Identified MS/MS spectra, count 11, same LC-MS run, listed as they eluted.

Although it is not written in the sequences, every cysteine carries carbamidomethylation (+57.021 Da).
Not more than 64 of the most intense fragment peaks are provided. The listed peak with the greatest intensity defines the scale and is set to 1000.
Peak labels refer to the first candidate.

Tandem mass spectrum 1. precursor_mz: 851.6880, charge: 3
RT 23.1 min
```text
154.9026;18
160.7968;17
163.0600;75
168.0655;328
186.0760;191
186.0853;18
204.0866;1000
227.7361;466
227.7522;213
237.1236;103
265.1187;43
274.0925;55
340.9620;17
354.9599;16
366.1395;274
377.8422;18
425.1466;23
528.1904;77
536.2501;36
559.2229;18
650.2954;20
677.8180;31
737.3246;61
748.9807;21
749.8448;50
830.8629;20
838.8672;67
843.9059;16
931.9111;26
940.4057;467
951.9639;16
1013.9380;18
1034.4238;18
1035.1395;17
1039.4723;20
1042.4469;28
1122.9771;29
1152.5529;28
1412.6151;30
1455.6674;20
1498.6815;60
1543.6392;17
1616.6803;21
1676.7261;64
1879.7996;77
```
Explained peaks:
* 536.25 = y4
* 650.30 = y5 +N
* 737.32 = y6 +S
* 1412.62 = y12
* 265.12 = b2 +TY
* 425.15 = b3 +C
* 940.41 = b8
* 237.12 = a2
* 168.07 = ox HexNAc-2H2O
* 186.08 = ox HexNAc-H2O
* 204.09 = ox HexNAc
* 366.14 = ox HexHexNAc
* 528.19 = ox Hex2HexNAc
* 748.98 = Y3^3
* 838.87 = Y0^2
* 1122.98 = Y3^2
* 1676.73 = Y0
* 1879.80 = Y1
Leading candidate: TYCSSELVSNCTQK, glycosylated (about 876 Da of glycan, composition uncertain)
How sure: 90%

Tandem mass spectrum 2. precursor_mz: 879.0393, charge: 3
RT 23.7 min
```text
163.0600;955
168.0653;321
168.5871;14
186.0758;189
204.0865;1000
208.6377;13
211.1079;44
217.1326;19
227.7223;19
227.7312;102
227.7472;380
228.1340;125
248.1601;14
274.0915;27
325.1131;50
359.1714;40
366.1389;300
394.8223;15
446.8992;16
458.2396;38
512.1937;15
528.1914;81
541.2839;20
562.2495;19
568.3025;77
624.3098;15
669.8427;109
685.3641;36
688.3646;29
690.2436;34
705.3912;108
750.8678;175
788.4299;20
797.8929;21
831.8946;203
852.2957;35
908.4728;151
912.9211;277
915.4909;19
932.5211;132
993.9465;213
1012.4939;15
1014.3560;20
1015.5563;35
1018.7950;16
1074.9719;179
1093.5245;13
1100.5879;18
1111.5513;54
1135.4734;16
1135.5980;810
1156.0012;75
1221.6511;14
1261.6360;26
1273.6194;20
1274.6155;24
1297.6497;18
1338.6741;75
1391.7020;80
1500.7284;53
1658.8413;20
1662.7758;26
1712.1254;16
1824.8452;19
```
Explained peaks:
* 248.16 = y2 +TK
* 705.39 = y6
* 228.13 = b2 +VQ
* 685.36 = b6
* 688.36 = y6-17
* 211.11 = b2-17
* 168.07 = ox HexNAc-2H2O
* 186.08 = ox HexNAc-H2O
* 204.09 = ox HexNAc
* 366.14 = ox HexHexNAc
* 446.90 = Y2^3
* 528.19 = ox Hex2HexNAc
* 568.30 = Y1^2
* 669.84 = Y2^2
* 750.87 = Y3^2
* 831.89 = Y4^2
* 912.92 = Y5^2
* 932.52 = Y0
* 1135.60 = Y1
* 1338.67 = Y2
* 1500.73 = Y3
* 1662.78 = Y4
* 1824.85 = Y5
* 359.17 = int PFN
* 458.24 = int PFNV
Leading candidate: VQPFNVTK, glycosylated (about 1703 Da of glycan, composition uncertain)
How sure: 90%

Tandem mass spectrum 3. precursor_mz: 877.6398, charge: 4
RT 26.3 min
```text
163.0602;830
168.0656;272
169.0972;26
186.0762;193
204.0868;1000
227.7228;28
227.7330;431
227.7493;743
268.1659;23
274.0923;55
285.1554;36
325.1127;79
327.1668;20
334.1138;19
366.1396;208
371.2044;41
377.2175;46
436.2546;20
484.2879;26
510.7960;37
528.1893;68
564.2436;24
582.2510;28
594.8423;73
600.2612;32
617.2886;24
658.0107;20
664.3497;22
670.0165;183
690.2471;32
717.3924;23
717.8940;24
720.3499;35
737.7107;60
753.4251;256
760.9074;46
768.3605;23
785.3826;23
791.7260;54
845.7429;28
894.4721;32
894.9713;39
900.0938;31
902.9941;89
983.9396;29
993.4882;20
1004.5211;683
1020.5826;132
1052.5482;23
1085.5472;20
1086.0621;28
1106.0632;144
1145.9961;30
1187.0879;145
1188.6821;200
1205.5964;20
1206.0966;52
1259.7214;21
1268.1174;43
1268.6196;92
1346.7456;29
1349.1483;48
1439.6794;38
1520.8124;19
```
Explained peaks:
* 371.20 = y3 +HSK
* 484.29 = y4 +L
* 753.43 = y7 +PTA
* 377.22 = y7^2
* 1020.58 = y10 +PAV
* 510.80 = y10^2
* 1188.68 = y12 +PA
* 594.84 = y12^2
* 1259.72 = y13 +A
* 1346.75 = y14 +S
* 717.39 = y15^2 +S
* 1520.81 = y16 +S
* 760.91 = y16^2
* 285.16 = b3 +GNL
* 617.29 = b7
* 785.38 = b9 +PA
* 1052.55 = b12 +PAV
* 600.26 = b7-17
* 768.36 = b9-17
* 168.07 = ox HexNAc-2H2O
* 186.08 = ox HexNAc-H2O
* 204.09 = ox HexNAc
* 366.14 = ox HexHexNAc
* 528.19 = ox Hex2HexNAc
* 670.02 = Y1^3
* 737.71 = Y2^3
* 791.73 = Y3^3
* 845.74 = Y4^3
* 902.99 = Y0^2
* 1004.52 = Y1^2
* 1106.06 = Y2^2
* 1187.09 = Y3^2
* 1268.12 = Y4^2
* 1349.15 = Y5^2
* 169.10 = int AP
* 268.17 = int PAV
* 327.17 = int SAPA
* 436.25 = int PAPAV
* 717.89 = y15^2 isotope
* 1268.62 = Y4^2 isotope
Leading candidate: GN[Glycan:HexNAc2Hex8]LSSSAPAPAVPTALHSK
How sure: 90%
Modifications: an N-glycan of composition HexNAc2Hex8 on N2 | Matched intensity: 63%

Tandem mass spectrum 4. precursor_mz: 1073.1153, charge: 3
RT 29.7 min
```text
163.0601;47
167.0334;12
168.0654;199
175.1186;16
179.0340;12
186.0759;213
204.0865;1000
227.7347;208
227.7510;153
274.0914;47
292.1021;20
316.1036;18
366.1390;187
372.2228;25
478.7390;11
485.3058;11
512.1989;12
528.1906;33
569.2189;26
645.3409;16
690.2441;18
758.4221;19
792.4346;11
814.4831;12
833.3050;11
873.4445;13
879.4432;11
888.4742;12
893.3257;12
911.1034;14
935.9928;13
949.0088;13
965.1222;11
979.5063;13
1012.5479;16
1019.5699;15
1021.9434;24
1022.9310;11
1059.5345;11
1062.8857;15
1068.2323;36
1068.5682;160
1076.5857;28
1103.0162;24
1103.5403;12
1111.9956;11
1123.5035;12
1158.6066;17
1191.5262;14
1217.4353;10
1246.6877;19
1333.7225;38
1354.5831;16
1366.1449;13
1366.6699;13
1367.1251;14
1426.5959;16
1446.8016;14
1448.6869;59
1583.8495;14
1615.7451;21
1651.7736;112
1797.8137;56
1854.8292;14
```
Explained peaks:
* 372.22 = y4
* 485.31 = y5 +I
* 645.34 = y6 +C
* 758.42 = y7 +L
* 873.44 = y8 +D
* 168.07 = ox HexNAc-2H2O
* 186.08 = ox HexNAc-H2O
* 204.09 = ox HexNAc
* 366.14 = ox HexHexNAc
* 512.20 = ox HexHexNAcFuc
* 528.19 = ox Hex2HexNAc
* 1448.69 = Y0
* 1651.77 = Y1
* 1797.81 = Y1+Fuc
* 1854.83 = Y2
Leading candidate: NSTLCDLCIGPAK, glycosylated (about 1769 Da of glycan, composition uncertain)
How sure: 90%

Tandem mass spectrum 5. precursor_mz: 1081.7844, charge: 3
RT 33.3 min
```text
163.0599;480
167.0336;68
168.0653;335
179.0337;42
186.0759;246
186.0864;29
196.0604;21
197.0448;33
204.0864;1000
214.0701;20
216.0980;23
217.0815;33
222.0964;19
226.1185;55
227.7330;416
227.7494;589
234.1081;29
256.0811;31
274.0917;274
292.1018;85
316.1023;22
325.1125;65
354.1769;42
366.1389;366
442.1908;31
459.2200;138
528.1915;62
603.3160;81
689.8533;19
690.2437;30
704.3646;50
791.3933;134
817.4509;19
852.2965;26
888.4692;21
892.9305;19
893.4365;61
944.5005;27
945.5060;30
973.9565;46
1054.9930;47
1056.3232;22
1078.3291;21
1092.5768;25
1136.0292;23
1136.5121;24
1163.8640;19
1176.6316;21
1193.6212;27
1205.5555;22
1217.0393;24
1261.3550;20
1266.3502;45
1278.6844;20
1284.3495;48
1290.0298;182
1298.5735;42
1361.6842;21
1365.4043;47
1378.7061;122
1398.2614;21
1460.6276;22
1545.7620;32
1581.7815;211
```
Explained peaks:
* 603.32 = y5
* 704.36 = y6 +T
* 817.45 = y7 +I
* 945.51 = y8 +Q
* 1092.58 = y9 +F
* 1193.62 = y10 +T
* 186.09 = b2 +NA
* 168.07 = ox HexNAc-2H2O
* 186.08 = ox HexNAc-H2O
* 204.09 = ox HexNAc
* 366.14 = ox HexHexNAc
* 528.19 = ox Hex2HexNAc
* 689.85 = Y0^2
* 791.39 = Y1^2
* 892.93 = Y2^2
* 973.96 = Y3^2
* 1054.99 = Y4^2
* 1378.71 = Y0
* 1581.78 = Y1
Leading candidate: NATFQITPDMIK with an N-glycan of about 1865 Da, composition not settled
How sure: 90%

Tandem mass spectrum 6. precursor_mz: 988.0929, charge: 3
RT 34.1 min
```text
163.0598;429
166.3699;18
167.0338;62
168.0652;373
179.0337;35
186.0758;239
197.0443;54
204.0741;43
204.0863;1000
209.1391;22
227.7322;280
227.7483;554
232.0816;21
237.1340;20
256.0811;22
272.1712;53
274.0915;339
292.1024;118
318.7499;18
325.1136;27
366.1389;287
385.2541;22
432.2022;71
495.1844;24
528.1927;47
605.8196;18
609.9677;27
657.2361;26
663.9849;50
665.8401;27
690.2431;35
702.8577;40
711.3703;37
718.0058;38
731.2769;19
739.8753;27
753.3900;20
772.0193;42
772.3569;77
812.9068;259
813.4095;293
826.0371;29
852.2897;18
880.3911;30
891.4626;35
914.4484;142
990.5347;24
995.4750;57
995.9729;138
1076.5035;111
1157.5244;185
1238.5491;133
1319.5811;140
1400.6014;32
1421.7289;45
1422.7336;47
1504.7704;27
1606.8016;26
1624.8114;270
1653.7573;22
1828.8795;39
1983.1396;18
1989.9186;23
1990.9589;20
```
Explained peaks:
* 272.17 = y2 +PR
* 385.25 = y3 +L
* 891.46 = y8
* 990.53 = y9 +V
* 432.20 = b3 +FFH
* 168.07 = ox HexNAc-2H2O
* 186.08 = ox HexNAc-H2O
* 204.09 = ox HexNAc
* 366.14 = ox HexHexNAc
* 528.19 = ox Hex2HexNAc
* 609.97 = Y2^3
* 663.98 = Y3^3
* 711.37 = Y0^2
* 718.01 = Y4^3
* 772.02 = Y5^3
* 812.91 = Y1^2
* 914.45 = Y2^2
* 995.48 = Y3^2
* 1076.50 = Y4^2
* 1157.52 = Y5^2
* 1421.73 = Y0
* 1624.81 = Y1
* 209.14 = int HV-28
* 237.13 = int HV
* 772.36 = Y5^3 isotope
* 813.41 = Y1^2 isotope
* 1422.73 = Y0 isotope
Leading candidate: FFHVNSSAFLPR with an N-glycan of about 1541 Da, composition not settled
How sure: 90%

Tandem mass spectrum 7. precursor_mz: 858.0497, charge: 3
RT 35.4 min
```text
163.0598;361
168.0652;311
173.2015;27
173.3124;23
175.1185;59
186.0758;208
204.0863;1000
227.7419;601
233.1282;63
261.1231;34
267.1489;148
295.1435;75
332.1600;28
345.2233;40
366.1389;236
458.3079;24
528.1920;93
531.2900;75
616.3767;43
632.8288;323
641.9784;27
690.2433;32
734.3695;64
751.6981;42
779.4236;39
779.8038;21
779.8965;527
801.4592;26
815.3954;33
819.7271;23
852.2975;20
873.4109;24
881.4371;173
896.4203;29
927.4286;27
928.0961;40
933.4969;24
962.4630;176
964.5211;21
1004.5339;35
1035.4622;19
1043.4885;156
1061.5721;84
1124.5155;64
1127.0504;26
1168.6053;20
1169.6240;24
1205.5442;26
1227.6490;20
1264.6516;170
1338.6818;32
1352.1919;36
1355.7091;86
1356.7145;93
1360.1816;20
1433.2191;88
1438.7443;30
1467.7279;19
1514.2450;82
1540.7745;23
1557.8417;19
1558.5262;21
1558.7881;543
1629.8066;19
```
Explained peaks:
* 175.12 = y1 +R
* 345.22 = y3 +GI
* 458.31 = y4 +L
* 616.38 = y6 +GT
* 801.46 = y8 +AN
* 964.52 = y9 +Y
* 1061.57 = y10 +P
* 531.29 = y10^2
* 295.14 = b2 +FF
* 267.15 = a2
* 168.07 = ox HexNAc-2H2O
* 186.08 = ox HexNAc-H2O
* 204.09 = ox HexNAc
* 366.14 = ox HexHexNAc
* 528.19 = ox Hex2HexNAc
* 641.98 = Y3^3
* 779.90 = Y1^2
* 881.44 = Y2^2
* 962.46 = Y3^2
* 1043.49 = Y4^2
* 1124.52 = Y5^2
* 1355.71 = Y0
* 1558.79 = Y1
* 233.13 = int PY-28
* 261.12 = int PY
* 332.16 = int PYA
* 1356.71 = Y0 isotope
Leading candidate: FFPYAN[Glycan:HexNAc2Hex5]GTLGIR
How sure: 90%
Modifications: an N-glycan of composition HexNAc2Hex5 on N6 | Matched intensity: 64%

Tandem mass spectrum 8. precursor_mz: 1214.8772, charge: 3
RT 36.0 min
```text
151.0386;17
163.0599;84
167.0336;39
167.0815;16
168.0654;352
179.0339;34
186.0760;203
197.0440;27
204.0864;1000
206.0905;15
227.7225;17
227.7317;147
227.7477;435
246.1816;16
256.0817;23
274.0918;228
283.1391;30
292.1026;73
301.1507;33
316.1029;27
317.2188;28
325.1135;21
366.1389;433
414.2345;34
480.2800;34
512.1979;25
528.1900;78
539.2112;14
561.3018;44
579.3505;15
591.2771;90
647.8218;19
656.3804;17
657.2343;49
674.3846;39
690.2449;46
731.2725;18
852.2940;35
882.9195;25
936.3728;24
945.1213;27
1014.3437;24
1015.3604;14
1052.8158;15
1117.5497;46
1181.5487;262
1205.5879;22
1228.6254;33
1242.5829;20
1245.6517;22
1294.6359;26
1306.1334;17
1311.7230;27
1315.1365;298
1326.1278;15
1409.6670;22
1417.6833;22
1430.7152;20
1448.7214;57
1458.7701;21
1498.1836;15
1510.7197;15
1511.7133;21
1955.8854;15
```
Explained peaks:
* 246.18 = y2 +VK
* 317.22 = y3 +A
* 480.28 = y4 +Y
* 579.35 = y5 +V
* 1181.55 = y10
* 591.28 = y10^2
* 1294.64 = y11 +I
* 647.82 = y11^2
* 1409.67 = y12 +D
* 1510.72 = y13 +T
* 301.15 = b3 +ATQ
* 414.23 = b4 +L
* 561.30 = b5 +F
* 674.38 = b6 +I
* 1245.65 = b11
* 1117.55 = y10-64
* 283.14 = b3-18
* 656.38 = b6-18
* 1228.63 = b11-17
* 168.07 = ox HexNAc-2H2O
* 186.08 = ox HexNAc-H2O
* 204.09 = ox HexNAc
* 366.14 = ox HexHexNAc
* 528.19 = ox Hex2HexNAc
* 1052.82 = Y4^3
* 1315.14 = Y1^2
* 1511.71 = y13 isotope
Leading candidate: ATQLFINQTDIPNM[Oxidation]EDVYAVK, glycosylated (about 1216 Da of glycan, composition uncertain)
How sure: 90%

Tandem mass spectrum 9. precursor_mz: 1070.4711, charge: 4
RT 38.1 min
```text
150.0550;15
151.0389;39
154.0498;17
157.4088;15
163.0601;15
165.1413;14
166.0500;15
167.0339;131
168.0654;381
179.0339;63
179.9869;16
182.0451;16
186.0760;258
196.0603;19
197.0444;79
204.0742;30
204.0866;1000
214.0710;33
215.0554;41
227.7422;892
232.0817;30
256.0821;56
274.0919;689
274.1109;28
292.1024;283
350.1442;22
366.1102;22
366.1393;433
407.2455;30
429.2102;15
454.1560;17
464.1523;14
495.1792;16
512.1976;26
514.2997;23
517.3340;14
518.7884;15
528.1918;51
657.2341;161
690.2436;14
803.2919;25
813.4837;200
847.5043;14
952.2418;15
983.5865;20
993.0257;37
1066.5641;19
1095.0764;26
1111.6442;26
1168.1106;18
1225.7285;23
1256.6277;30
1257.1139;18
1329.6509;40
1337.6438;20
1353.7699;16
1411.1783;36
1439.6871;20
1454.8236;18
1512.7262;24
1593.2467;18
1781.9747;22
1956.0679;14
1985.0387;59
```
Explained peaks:
* 517.33 = y5
* 813.48 = y9
* 407.25 = y9^2
* 983.59 = y11 +GI
* 1111.64 = y12 +Q
* 1353.77 = y14 +EI
* 1454.82 = y15 +T
* 429.21 = b4
* 1066.56 = b10
* 168.07 = ox HexNAc-2H2O
* 186.08 = ox HexNAc-H2O
* 204.09 = ox HexNAc
* 366.14 = ox HexHexNAc
* 512.20 = ox HexHexNAcFuc
* 528.19 = ox Hex2HexNAc
* 993.03 = Y1^2
* 1256.63 = Y4^2
* 1337.64 = Y5^2
* 1781.97 = Y0
* 1985.04 = Y1
Leading candidate: NNVTEIQGIPGAASGLIK, glycosylated (about 2497 Da of glycan, composition uncertain)
How sure: 90%

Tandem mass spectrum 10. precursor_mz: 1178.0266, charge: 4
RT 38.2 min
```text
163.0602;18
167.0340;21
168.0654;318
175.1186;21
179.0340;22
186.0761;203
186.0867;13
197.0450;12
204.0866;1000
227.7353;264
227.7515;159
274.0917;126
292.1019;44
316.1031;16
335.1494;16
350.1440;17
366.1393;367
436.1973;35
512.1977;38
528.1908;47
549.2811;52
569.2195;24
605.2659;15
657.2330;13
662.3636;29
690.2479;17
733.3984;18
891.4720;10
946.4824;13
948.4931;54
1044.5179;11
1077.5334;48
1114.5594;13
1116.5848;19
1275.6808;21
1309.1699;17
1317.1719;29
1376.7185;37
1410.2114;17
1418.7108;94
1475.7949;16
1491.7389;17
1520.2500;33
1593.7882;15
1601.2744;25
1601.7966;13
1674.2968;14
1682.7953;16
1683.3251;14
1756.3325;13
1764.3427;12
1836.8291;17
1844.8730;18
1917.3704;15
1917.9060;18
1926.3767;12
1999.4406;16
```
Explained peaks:
* 175.12 = y1 +R
* 335.15 = y2 +C
* 436.20 = y3 +T
* 549.28 = y4 +L
* 662.36 = y5 +I
* 733.40 = y6 +A
* 891.47 = y8 +GT
* 948.49 = y9 +G
* 1077.53 = y10 +E
* 1275.68 = y12 +VV
* 1376.72 = y13 +T
* 1475.79 = y14 +V
* 605.27 = b6
* 1044.52 = b10
* 168.07 = ox HexNAc-2H2O
* 186.08 = ox HexNAc-H2O
* 204.09 = ox HexNAc
* 274.09 = ox NeuAc-H2O
* 292.10 = ox NeuAc
* 366.14 = ox HexHexNAc
* 528.19 = ox Hex2HexNAc
* 657.23 = ox HexHexNAcNeuAc
* 1317.17 = Y0^2
* 1418.71 = Y1^2
* 1520.25 = Y2^2
* 1601.27 = Y3^2
* 186.09 = int QG
Leading candidate: GSQGQFPLTQNVTVVEGGTAILTCR carrying about 2076 Da of N-glycan of unsettled composition
How sure: 90%

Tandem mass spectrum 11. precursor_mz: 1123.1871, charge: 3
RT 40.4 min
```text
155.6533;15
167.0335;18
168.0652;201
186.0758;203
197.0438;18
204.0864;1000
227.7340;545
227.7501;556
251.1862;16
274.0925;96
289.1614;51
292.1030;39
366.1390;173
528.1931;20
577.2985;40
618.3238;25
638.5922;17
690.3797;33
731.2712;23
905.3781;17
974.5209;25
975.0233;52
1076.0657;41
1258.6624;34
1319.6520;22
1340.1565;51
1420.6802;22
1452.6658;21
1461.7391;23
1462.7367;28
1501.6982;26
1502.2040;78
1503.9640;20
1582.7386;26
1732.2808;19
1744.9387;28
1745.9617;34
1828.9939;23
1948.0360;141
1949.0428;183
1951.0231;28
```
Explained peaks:
* 289.16 = y2 +NR
* 618.32 = y5 +TLD
* 577.30 = b5
* 690.38 = b6 +I
* 168.07 = ox HexNAc-2H2O
* 186.08 = ox HexNAc-H2O
* 204.09 = ox HexNAc
* 366.14 = ox HexHexNAc
* 528.19 = ox Hex2HexNAc
* 974.52 = Y1^2
* 1076.07 = Y2^2
* 1744.94 = Y0
* 1948.04 = Y1
* 975.02 = Y1^2 isotope
* 1949.04 = Y1 isotope
Leading candidate: LSYNVIPLNLTLDNR plus an N-glycan near 1623 Da; its composition is open
How sure: 90%

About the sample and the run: Enzymatic digestion was performed using trypsin. Peptide fragmentation: HCD.